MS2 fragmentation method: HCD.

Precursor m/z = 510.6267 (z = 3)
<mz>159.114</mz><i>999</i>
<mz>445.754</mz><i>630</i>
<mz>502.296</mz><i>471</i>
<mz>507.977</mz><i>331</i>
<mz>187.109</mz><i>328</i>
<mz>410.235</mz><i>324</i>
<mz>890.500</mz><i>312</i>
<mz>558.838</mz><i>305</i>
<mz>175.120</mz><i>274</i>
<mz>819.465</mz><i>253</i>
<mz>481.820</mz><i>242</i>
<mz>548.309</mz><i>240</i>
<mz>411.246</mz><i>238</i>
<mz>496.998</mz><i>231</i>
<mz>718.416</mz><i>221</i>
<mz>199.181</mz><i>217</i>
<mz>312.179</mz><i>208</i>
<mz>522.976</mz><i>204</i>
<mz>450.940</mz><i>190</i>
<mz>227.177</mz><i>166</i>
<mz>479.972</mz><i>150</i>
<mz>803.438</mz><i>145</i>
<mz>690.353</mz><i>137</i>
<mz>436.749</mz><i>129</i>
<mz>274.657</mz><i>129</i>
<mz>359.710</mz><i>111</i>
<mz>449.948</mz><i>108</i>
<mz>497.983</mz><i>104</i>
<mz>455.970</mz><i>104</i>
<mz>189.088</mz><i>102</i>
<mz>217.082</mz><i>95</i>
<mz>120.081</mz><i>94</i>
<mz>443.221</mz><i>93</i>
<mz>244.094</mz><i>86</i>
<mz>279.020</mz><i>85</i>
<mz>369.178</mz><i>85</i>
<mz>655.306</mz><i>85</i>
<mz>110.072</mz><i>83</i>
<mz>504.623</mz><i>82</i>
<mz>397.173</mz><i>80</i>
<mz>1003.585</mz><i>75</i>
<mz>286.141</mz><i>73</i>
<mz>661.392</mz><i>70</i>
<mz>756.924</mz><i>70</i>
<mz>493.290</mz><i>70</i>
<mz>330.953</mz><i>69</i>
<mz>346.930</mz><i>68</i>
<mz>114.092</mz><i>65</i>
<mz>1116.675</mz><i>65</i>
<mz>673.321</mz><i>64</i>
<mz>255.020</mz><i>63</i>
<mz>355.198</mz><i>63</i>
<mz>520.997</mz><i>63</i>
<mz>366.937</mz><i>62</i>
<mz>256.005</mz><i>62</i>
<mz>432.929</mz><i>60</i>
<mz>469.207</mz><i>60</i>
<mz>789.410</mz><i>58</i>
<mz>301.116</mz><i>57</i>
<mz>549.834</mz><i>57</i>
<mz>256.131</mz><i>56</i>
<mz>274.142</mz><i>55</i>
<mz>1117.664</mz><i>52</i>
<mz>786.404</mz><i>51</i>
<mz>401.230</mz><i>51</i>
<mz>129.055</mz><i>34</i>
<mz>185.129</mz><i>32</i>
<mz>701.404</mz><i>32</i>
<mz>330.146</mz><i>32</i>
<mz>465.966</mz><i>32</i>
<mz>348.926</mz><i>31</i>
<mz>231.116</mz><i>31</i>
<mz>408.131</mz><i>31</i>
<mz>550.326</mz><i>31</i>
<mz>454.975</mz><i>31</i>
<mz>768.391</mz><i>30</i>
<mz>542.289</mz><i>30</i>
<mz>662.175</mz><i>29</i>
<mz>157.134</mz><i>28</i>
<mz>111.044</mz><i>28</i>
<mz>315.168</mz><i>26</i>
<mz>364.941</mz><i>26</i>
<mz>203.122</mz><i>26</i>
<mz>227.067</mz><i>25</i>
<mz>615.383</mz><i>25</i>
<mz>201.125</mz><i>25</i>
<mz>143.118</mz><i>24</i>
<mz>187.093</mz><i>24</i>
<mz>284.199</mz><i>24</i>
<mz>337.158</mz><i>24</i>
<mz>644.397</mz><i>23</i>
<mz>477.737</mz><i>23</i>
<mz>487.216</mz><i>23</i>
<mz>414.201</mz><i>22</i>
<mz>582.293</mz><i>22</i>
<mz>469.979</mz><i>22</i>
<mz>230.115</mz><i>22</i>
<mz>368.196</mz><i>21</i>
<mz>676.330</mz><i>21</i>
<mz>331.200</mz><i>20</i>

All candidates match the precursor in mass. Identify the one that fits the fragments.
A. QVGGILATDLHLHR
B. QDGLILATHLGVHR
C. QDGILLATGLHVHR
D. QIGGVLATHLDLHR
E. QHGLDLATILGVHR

Answer: C (QDGILLATGLHVHR). Ion matches (b and y): 3 for A, 18 for B, 22 for C, 3 for D and 5 for E.

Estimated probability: 0.99
Fragment annotation:
110.07 imm(H)
157.13 LA-28 internal
175.12 y1
185.13 LA internal
199.18 IL-28 internal
227.07 b2-17
227.18 IL internal
230.12 ATG internal
244.09 b2
274.66 y4^2
284.20 GIL internal
286.14 DGI internal
301.12 b3
312.18 y2
331.20 y5^2
359.71 y6^2
397.17 b4-17
401.23 y7-18^2
410.24 y7^2
411.25 y3
414.20 b4
436.75 y8-18^2
445.75 y8^2
493.29 y9-18^2
502.30 y9^2
504.62 precursor-18^3
548.31 y4
549.83 y10-18^2
550.33 y10-17^2
558.84 y10^2
615.38 y11^2
661.39 y5
701.40 y13^2
718.42 y6
819.47 y7
890.50 y8
1003.59 y9
1116.68 y10